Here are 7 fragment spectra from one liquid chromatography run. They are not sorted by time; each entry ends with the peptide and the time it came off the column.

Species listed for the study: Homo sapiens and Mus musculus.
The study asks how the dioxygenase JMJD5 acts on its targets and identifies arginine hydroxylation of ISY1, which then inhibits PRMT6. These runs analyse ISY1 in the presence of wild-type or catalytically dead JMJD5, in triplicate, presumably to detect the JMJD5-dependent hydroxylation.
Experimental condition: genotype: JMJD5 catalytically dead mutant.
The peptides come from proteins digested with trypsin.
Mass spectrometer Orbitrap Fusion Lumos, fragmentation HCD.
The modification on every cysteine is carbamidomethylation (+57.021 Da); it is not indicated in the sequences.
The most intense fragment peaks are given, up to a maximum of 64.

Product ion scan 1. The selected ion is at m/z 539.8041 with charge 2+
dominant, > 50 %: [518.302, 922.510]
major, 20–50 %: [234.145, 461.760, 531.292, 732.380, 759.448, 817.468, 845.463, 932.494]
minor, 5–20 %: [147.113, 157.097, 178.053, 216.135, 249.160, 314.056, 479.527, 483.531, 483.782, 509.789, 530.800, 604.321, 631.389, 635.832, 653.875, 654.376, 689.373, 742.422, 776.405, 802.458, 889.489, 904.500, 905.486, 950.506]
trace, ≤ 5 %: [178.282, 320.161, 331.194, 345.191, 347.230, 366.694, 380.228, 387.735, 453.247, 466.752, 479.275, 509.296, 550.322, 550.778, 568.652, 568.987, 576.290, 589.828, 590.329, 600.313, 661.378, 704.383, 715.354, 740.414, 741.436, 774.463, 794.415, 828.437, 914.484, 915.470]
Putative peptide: [Carbamyl]-IYQRQISK (probable, 90%)
Peak assignments: 147.113 = y1, 157.097 = b1, 216.135 = y2-H2O, 234.145 = y2, 320.161 = b2, 347.230 = y3, 366.694 = b5 2+, 380.228 = y6 2+, 453.247 = y7-NH3 2+, 461.760 = y7 2+, 466.752 = b7 2+, 530.800 = precursor-H2O 2+, 531.292 = precursor-NH3 2+, 576.290 = internal YQRQ, 604.321 = b4, 631.389 = y5, 704.383 = a5, 715.354 = b5-NH3, 732.380 = b5, 741.436 = y6-H2O, 742.422 = y6-NH3, 759.448 = y6, 817.468 = a6, 828.437 = b6-NH3, 845.463 = b6, 904.500 = y7-H2O, 905.486 = y7-NH3, 914.484 = b7-H2O, 915.470 = b7-NH3, 922.510 = y7, 932.494 = b7
RT: 25.8 min

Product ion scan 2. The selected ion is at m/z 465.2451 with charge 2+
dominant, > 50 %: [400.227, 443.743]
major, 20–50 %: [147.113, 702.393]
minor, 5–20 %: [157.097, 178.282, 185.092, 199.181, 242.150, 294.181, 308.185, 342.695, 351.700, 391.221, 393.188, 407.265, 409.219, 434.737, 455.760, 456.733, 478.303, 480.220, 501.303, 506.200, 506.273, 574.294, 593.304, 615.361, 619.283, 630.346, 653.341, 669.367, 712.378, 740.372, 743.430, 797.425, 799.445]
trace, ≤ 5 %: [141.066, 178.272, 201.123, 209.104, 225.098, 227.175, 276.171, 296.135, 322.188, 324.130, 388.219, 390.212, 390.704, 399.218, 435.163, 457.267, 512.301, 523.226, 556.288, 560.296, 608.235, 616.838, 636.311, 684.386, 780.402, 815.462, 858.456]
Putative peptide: [Carbamyl]-SPSHAIFK (probable, 85%) or something unlisted (unlikely, 15%)
Peak assignments: 147.113 = y1, 157.097 = internal PS-CO, 185.092 = internal PS, 209.104 = internal HA, 225.098 = internal SH, 276.171 = y2-H2O, 294.181 = y2, 296.135 = internal SHA, 308.185 = y5 2+, 322.188 = internal HAI, 342.695 = y6-H2O 2+, 351.700 = y6 2+, 391.221 = y7-H2O 2+, 393.188 = internal PSHA, 400.227 = y7 2+, 407.265 = y3, 409.219 = internal SHAI, 456.733 = precursor-NH3 2+, 478.303 = y4, 506.273 = internal PSHAI, 523.226 = b5, 615.361 = y5, 636.311 = b6, 653.341 = internal PSHAIF, 684.386 = y6-H2O, 702.393 = y6, 799.445 = y7
RT: 26.5 min

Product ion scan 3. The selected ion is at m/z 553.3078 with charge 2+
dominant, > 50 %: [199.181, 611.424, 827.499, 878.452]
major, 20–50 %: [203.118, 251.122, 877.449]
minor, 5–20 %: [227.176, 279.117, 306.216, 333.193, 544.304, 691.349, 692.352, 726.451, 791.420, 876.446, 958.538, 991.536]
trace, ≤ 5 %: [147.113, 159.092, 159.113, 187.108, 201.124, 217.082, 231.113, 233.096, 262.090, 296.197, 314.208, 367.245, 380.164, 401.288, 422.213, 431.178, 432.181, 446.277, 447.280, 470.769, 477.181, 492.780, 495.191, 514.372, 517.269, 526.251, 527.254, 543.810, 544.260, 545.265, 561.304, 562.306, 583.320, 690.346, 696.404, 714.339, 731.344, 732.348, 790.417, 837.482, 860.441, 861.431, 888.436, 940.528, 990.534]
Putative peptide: FMTDPIRIL (confident, 99%)
Peak assignments: 217.082 = internal TD, 227.176 = y2-H2O, 233.096 = internal MT, 251.122 = a2, 279.117 = b2, 306.216 = y5 2+, 367.245 = internal PIR, 380.164 = b3, 401.288 = y3, 422.213 = b7-H2O 2+, 470.769 = y8-H2O 2+, 477.181 = b4-H2O, 495.191 = b4, 514.372 = y4, 544.304 = precursor-H2O 2+, 611.424 = y5, 726.451 = y6, 827.499 = y7, 861.431 = b7, 940.528 = y8-H2O, 958.538 = y8
RT: 46.3 min

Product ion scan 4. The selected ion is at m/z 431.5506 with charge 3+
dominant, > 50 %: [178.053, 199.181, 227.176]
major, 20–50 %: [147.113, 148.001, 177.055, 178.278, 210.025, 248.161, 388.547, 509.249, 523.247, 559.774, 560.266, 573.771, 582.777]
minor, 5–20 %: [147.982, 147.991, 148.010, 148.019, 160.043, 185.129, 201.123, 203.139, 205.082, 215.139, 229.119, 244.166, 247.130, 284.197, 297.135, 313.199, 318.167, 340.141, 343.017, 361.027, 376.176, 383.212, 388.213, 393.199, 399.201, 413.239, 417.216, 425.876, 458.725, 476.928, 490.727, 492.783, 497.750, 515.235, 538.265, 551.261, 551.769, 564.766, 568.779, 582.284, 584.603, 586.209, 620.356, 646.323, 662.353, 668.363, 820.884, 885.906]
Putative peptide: [Carbamyl]-IRSCAERETK (probable, 85%) or something unlisted (unlikely, 15%)
Peak assignments: 147.113 = y1, 248.161 = y2, 313.199 = b2, 425.876 = precursor-NH3 3+, 458.725 = b7 2+, 490.727 = y8 2+, 523.247 = b8 2+, 559.774 = y9-H2O 2+, 560.266 = b4, 564.766 = b9-H2O 2+, 568.779 = y9 2+, 573.771 = b9 2+, 662.353 = y5
RT: 18.1 min

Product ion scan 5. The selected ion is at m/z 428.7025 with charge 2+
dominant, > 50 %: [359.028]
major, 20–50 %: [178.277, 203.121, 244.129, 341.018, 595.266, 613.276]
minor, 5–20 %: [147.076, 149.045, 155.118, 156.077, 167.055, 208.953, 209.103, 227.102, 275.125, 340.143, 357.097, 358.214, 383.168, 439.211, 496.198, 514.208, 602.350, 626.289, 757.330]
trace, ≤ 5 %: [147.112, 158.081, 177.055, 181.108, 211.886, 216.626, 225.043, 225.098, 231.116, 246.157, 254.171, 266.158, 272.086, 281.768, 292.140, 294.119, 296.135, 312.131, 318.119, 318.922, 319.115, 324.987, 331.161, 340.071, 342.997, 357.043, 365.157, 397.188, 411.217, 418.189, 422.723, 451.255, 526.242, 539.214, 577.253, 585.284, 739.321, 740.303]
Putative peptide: VMAHSSPQ (confident, 99%)
Peak assignments: 147.076 = y1, 203.121 = a2, 227.102 = y2-NH3, 231.116 = b2, 244.129 = y2, 294.119 = internal HSS-H2O, 296.135 = internal AHS, 312.131 = internal HSS, 331.161 = y3, 340.143 = internal MAH, 383.168 = internal AHSS, 411.217 = a4, 418.189 = y4, 439.211 = b4, 526.242 = b5, 585.284 = a6, 595.266 = b6-H2O, 613.276 = b6, 626.289 = y6, 739.321 = y7-H2O, 740.303 = y7-NH3, 757.330 = y7
RT: 7.5 min

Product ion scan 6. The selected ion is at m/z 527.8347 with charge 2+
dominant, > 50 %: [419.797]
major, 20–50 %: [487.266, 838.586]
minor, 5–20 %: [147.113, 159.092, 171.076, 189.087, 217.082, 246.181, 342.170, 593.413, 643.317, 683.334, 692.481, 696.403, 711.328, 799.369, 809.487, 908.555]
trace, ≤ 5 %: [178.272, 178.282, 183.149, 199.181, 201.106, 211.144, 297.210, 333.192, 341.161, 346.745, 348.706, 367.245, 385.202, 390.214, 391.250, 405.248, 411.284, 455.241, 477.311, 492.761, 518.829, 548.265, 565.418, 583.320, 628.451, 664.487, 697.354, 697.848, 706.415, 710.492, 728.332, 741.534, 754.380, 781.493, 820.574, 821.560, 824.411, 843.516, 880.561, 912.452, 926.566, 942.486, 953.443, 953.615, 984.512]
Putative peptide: TDPIRILVK (confident, 99%)
Peak assignments: 147.113 = y1, 183.149 = internal PI-CO, 189.087 = a2, 211.144 = internal PI, 217.082 = b2, 246.181 = y2, 348.706 = b6 2+, 367.245 = internal PIR, 405.248 = b7 2+, 411.284 = y7-NH3 2+, 419.797 = y7 2+, 477.311 = y8 2+, 518.829 = precursor-H2O 2+, 583.320 = b5, 593.413 = internal PIRIL, 628.451 = y5, 692.481 = internal PIRILV, 696.403 = b6, 741.534 = y6, 781.493 = a7, 809.487 = b7, 821.560 = y7-NH3, 838.586 = y7, 880.561 = a8, 908.555 = b8, 953.615 = y8
RT: 43.4 min

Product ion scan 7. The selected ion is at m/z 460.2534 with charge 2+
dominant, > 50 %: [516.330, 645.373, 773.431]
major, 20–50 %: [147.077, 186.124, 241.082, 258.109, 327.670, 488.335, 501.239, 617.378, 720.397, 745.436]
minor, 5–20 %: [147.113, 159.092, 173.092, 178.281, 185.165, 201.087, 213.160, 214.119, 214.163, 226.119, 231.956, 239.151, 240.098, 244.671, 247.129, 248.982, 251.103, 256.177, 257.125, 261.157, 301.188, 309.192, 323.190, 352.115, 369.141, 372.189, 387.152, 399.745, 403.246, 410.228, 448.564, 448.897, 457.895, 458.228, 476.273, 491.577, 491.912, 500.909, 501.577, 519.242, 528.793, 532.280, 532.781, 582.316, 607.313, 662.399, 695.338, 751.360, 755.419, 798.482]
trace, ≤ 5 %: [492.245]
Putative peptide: VRFLEQQ (probable, 95%)
Peak assignments: 147.077 = y1, 239.151 = b2-NH3, 256.177 = b2, 257.125 = y2-H2O, 258.109 = y2-NH3, 323.190 = b5 2+, 387.152 = y3-NH3, 403.246 = b3, 488.335 = a4, 516.330 = b4, 617.378 = a5, 645.373 = b5, 745.436 = a6, 755.419 = b6-H2O, 773.431 = b6
RT: 27.7 min